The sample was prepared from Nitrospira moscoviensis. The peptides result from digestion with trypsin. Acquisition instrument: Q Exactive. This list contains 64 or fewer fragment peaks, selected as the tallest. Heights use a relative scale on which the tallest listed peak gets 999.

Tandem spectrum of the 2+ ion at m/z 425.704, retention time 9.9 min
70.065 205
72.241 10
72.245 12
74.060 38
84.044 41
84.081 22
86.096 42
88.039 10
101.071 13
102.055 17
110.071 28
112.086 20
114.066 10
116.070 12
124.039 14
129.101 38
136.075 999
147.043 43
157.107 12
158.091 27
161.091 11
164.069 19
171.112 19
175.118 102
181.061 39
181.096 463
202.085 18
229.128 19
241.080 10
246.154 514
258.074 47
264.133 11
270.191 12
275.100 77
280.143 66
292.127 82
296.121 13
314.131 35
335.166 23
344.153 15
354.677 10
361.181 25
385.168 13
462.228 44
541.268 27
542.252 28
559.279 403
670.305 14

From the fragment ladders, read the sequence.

Since the precursor at m/z 425.704 has charge 2+, its neutral mass is 849.393 Da.

y ladder, read from the C-terminal end, beginning with water plus a proton (19.018):
y1 175.118: +156.100 = R
y2 246.154: +71.036 = A
y3 361.181: +115.027 = D
y4 462.228: +101.047 = T
y5 559.279: +97.051 = P
Last y -> MH+ (whole peptide): 291.12 = a gap (could be Q + Y, in either order)

Together the steps give [291.12 Da]PTDAR, with each open stretch written as its mass.

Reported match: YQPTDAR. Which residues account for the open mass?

- YQ: calculated 291.122, observed 291.12
Whole peptide: calculated 849.398 Da, measured 849.393.

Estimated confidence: near certain
Annotated peaks: {"imm(Y)": 136.075, "y2": 246.154, "y5": 559.279, "imm(P)": 70.065, "y1": 175.118, "b2": 292.127, "b2-NH3": 275.100, "y5++": 280.143, "y4": 462.228, "imm(Q-NH3)": 84.044, "imm(T)": 74.060, "int(PTD)": 314.131, "y5-NH3": 542.252, "y5-H2O": 541.268, "y1-NH3": 158.091, "y3": 361.181, "y6-H2O++": 335.166, "imm(R-NH3)": 112.086, "y2-NH3": 229.128, "y3-NH3": 344.153, "y6-NH3": 670.305, "int(PTD-H2O)": 296.121, "int(PTDA)": 385.168, "imm(Q)": 101.071, "y1-H2O": 157.107, "a2": 264.133, "imm(D)": 88.039}